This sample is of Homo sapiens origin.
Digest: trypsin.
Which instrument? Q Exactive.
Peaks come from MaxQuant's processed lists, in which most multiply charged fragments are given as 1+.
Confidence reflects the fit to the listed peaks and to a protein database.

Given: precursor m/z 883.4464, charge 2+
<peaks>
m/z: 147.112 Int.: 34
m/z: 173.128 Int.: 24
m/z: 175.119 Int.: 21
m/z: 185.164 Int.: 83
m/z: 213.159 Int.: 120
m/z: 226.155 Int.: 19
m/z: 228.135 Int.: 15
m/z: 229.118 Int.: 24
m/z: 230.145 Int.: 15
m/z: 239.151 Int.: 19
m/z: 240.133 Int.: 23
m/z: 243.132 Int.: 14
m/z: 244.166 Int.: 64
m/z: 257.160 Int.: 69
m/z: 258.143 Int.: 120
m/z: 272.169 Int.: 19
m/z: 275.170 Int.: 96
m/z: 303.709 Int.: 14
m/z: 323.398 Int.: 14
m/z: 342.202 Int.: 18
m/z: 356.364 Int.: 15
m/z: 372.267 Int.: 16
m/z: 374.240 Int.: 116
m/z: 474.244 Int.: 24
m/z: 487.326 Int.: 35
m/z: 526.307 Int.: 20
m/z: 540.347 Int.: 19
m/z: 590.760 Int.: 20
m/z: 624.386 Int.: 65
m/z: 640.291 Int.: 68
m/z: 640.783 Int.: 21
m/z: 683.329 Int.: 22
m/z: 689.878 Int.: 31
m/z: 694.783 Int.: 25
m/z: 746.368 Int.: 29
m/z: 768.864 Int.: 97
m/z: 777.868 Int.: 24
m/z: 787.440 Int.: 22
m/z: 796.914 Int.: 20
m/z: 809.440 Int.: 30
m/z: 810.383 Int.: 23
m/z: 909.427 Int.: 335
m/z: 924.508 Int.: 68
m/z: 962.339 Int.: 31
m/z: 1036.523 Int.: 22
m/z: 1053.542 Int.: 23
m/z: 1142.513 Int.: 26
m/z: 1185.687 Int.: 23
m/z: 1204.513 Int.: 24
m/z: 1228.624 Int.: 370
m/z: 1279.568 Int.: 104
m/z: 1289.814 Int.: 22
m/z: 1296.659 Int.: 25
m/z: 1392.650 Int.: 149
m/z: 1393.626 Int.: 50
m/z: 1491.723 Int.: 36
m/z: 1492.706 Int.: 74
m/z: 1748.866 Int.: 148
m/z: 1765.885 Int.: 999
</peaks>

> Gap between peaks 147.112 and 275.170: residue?
With a residue mass of 128.059, glutamine (Q) matches the gap of 128.058.

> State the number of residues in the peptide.
14 residues long.

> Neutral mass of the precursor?
1764.878 Da, i.e. (m/z − 1.00728) × 2.

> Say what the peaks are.
147.112 [y1 +K], 275.170 [y2 +Q], 374.240 [y3 +V], 487.326 [y4 +I], 624.386 [y5 +H], 787.440 [y6 +Y], 924.508 [y7 +H], 1053.542 [y8 +E], 213.159 [b2 +VL], 342.202 [b3 +E], 1142.513 [b9], 1279.568 [b10 +H], 640.291 [b10^2+], 1392.650 [b11 +I], 1491.723 [b12 +V], 746.368 [b12^2+], 810.383 [b13^2+ +Q], 257.160 [y2-H2O], 258.143 [y2-NH3], 1036.523 [y8-NH3], 768.864 [y12-NH3^2+], 185.164 [a2], 1765.885 [prec]

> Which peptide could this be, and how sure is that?
VLEENQEHYHIVQK [99%]